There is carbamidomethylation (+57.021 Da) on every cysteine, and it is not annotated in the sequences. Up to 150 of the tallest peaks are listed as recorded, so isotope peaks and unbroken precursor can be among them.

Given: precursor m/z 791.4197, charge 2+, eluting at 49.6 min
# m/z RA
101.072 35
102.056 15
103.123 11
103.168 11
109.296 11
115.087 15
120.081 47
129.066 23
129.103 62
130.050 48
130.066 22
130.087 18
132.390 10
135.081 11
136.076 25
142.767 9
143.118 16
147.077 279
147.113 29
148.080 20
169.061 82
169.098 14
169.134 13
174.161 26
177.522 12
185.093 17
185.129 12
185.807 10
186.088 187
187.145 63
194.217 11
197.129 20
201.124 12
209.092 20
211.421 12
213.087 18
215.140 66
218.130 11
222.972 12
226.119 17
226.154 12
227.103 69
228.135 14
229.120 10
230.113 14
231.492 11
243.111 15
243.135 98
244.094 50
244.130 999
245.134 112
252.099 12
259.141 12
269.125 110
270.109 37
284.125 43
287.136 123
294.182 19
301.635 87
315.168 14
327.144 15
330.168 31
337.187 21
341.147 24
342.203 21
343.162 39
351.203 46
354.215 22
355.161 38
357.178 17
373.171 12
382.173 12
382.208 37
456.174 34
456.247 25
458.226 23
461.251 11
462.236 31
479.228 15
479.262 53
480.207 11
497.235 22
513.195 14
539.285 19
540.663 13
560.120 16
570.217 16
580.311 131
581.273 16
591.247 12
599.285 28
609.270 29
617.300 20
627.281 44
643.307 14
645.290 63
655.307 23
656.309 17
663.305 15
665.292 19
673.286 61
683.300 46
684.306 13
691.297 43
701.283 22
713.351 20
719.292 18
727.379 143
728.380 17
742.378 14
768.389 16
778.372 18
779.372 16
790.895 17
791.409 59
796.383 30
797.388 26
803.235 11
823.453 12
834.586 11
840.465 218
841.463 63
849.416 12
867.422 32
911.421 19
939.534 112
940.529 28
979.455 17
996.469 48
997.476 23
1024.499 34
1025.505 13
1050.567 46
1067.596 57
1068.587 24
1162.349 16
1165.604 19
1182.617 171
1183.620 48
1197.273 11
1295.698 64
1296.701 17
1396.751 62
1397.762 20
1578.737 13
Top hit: GQTLDQVLFTQGFK, probability 0.99
Modifications: none | Monoisotopic mass: 1580.8199 Da | Error: +3.2 ppm | Share of listed intensity explained: 38% | Observed mass: 1580.825 Da
Annotation: 101.072 -> Imm-Q | 120.081 -> Imm-F | 129.103 -> y1-H2O | 130.087 -> y1-NH3 | 147.113 -> y1 | 169.061 -> b2-NH3 | 186.088 -> b2 | 259.141 -> a3 | 269.125 -> b3-H2O | 270.109 -> b3-NH3 | 287.136 -> b3 | 294.182 -> y2 | 330.168 -> internal TLD | 343.162 -> internal DQV | 351.203 -> y3 | 357.178 -> internal LDQ | 382.208 -> b4-H2O | 456.247 -> internal LDQV | 458.226 -> internal QTLD | 461.251 -> y4-H2O | 462.236 -> y4-NH3 | 479.262 -> y4 | 497.235 -> b5-H2O | 580.311 -> y5 | 643.307 -> b6 | 727.379 -> y6 | 728.380 -> y6 M+1 | 742.378 -> b7 | 840.465 -> y7 | 841.463 -> y7 M+1 | 939.534 -> y8 | 940.529 -> y8 M+1 | 1050.567 -> y9-NH3 | 1067.596 -> y9 | 1182.617 -> y10 | 1183.620 -> y10 M+1 | 1295.698 -> y11 | 1296.701 -> y11 M+1 | 1396.751 -> y12 | 1397.762 -> y12 M+1

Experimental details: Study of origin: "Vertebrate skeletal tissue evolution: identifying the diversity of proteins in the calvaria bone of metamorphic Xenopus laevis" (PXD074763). The material is from Xenopus laevis. Recorded for this sample: material: calvaria bone (frontoparietal); time: stage NF60 (metamorphic tadpole). Digestion enzyme: trypsin. Instrument = Q Exactive HF-X; fragmentation = HCD.